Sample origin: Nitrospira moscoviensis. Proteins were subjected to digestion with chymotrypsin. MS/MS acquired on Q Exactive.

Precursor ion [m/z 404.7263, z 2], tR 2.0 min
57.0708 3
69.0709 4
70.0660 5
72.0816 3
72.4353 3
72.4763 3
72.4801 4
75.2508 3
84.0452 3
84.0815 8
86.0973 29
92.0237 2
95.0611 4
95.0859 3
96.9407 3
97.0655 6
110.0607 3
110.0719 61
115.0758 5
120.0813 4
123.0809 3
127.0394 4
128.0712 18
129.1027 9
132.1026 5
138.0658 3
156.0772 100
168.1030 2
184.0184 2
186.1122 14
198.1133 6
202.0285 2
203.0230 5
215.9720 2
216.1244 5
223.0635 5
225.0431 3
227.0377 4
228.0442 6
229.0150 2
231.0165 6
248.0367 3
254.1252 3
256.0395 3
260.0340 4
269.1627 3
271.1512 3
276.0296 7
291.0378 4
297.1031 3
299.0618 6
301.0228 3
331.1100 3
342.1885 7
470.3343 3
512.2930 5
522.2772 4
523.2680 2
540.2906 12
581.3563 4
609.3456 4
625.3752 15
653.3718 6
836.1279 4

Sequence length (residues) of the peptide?
It has 7 residues.

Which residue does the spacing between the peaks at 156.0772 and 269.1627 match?
gap=113.0855; residue=leucine or isoleucine (L/I); residue mass=113.0841

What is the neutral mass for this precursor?
It comes to 807.438 Da, via (m/z − 1.00728) × 2.

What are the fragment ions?
156.08 [y_1 +H] | 269.16 [y_2 +L] | 271.15 [b_2 +NR] | 342.19 [b_3 +A] | 540.29 [b_5 +PT] | 653.37 [b_6 +L] | 138.07 [y_1-H2O] | 254.13 [b_2-NH3] | 522.28 [b_5-H2O] | 523.27 [b_5-NH3] | 512.29 [a_5] | 625.38 [a_6] | 70.07 [immonium P] | 86.10 [immonium L/I] | 110.07 [immonium H]

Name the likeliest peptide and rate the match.
NRAPTLH 90%